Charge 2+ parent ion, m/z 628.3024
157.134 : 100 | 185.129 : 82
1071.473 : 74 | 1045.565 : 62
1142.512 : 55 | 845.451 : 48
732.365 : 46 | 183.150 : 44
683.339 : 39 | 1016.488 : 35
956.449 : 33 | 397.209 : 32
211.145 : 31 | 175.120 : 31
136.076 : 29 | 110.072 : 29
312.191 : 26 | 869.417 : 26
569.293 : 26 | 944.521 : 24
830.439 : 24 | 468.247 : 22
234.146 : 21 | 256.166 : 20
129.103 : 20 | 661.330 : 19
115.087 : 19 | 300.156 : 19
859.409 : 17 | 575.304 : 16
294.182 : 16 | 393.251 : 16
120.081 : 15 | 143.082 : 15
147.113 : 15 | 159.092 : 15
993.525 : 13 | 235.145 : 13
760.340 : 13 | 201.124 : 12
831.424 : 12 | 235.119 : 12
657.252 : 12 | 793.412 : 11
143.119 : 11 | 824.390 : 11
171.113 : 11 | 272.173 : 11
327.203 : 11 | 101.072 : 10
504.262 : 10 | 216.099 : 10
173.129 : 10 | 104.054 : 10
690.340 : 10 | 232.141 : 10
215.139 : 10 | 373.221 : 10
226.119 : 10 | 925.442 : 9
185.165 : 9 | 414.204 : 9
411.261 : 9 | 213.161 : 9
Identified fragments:
147.113 → y1
234.146 → y2
397.209 → y3
468.247 → y4
569.293 → y5
683.339 → y6
869.417 → y7
956.449 → y8
1071.473 → y9
1142.512 → y10
185.129 → b2
300.156 → b3
129.103 → y1-H2O
157.134 → a2
216.099 → internal NT
136.076 → Y immonium
159.092 → W immonium
Possible identities:
1. IADSWNTAYSK | confident, 99%
Calculated monoisotopic mass: 1254.5881 Da
Precursor mass error: +1.7 ppm
Share of listed intensity explained: 42%
Taxon: Streptomyces rimosus
Precursor neutral mass: 1254.590 Da
Stretches of unproven order: none

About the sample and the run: Organism(s): Streptomyces rimosus subsp. rimosus. The sample: material: cells. The digesting enzyme was trypsin. Mass spectrometer: Q Exactive HF. Charge deconvolution was applied to those fragments whose charge was readable.